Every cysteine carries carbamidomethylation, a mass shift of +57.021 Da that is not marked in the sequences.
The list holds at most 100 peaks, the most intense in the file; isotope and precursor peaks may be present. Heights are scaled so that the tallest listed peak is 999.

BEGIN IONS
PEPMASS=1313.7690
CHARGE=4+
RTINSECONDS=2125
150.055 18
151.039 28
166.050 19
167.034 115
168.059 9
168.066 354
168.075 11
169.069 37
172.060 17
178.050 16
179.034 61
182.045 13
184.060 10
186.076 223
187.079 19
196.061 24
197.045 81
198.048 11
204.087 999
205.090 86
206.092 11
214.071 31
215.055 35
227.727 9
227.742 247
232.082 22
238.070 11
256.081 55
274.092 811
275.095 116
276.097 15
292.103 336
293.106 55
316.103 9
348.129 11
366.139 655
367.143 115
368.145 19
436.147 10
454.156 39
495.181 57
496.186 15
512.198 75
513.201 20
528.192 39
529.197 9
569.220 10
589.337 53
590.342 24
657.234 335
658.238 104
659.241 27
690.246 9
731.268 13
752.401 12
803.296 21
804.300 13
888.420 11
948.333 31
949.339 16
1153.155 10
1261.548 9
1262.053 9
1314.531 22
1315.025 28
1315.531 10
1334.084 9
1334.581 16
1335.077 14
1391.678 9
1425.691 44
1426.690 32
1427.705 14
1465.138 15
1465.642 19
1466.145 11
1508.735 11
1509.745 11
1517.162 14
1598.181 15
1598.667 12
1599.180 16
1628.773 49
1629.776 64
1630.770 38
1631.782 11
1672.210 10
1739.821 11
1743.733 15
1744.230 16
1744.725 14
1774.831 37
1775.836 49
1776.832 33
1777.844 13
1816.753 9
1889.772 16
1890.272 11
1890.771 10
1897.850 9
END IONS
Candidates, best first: unassigned
Neutral mass: 5251.047 Da

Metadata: The protease used was trypsin. Fragmentation technique: HCD.